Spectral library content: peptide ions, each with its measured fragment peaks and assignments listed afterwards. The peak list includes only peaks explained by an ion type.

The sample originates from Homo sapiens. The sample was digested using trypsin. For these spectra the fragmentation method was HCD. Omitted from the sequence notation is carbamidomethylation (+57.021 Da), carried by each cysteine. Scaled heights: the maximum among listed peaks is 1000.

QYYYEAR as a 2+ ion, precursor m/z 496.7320
• m/z 136.077 I 1000 (Y immonium)
• m/z 158.094 I 49 (y1-NH3)
• m/z 175.120 I 176 (y1)
• m/z 229.132 I 44 (y2-NH3)
• m/z 246.158 I 605 (y2)
• m/z 264.136 I 203 (a2)
• m/z 269.637 I 12 (y4^2)
• m/z 274.121 I 252 (b2-H2O)
• m/z 275.104 I 30 (b2-NH3)
• m/z 292.131 I 54 (b2)
• m/z 293.114 I 41 (int. YE)
• m/z 299.141 I 149 (int. YY-CO)
• m/z 327.136 I 56 (int. YY)
• m/z 351.170 I 52 (y5^2)
• m/z 357.189 I 39 (y3-H2O)
• m/z 358.179 I 21 (y3-NH3)
• m/z 375.202 I 464 (y3)
• m/z 437.186 I 70 (b3-H2O)
• m/z 438.171 I 67 (b3-NH3)
• m/z 487.726 I 763 (p-H2O^2)
• m/z 520.259 I 27 (y4-H2O)
• m/z 521.243 I 24 (y4-NH3)
• m/z 538.266 I 805 (y4)
• m/z 684.310 I 28 (y5-NH3)
• m/z 701.331 I 908 (y5)
• m/z 729.292 I 96 (b5-H2O)
• m/z 800.325 I 15 (b6-H2O)
• m/z 864.395 I 110 (y6)
Estimated confidence: very strong

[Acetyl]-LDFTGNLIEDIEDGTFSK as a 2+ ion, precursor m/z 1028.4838
• m/z 120.080 I 406 (F immonium)
• m/z 128.106 I 309 (a1)
• m/z 234.145 I 138 (y2)
• m/z 243.133 I 190 (a2)
• m/z 249.121 I 130 (int. FT)
• m/z 253.118 I 140 (b2-H2O)
• m/z 271.127 I 717 (b2)
• m/z 381.213 I 172 (y3)
• m/z 418.194 I 475 (b3)
• m/z 501.232 I 206 (b4-H2O)
• m/z 519.241 I 229 (b4)
• m/z 539.278 I 337 (y5)
• m/z 558.250 I 180 (b5-H2O)
• m/z 654.296 I 239 (y6)
• m/z 672.287 I 127 (b6-H2O)
• m/z 673.286 I 133 (b6-NH3)
• m/z 690.302 I 194 (b6)
• m/z 783.341 I 256 (y7)
• m/z 785.370 I 113 (b7-H2O)
• m/z 786.364 I 170 (b7-NH3)
• m/z 803.389 I 649 (b7)
• m/z 896.434 I 243 (y8)
• m/z 1011.456 I 300 (y9)
• m/z 1122.490 I 107 (y10-H2O)
• m/z 1140.498 I 1000 (y10)
• m/z 1253.581 I 898 (y11)
• m/z 1366.659 I 327 (y12)
• m/z 1480.712 I 229 (y13)
• m/z 1520.702 I 82 (y14-NH3)
• m/z 1537.710 I 390 (y14)
• m/z 1638.777 I 197 (y15)
• m/z 1639.776 I 223 (y15+i)
Estimated confidence: strong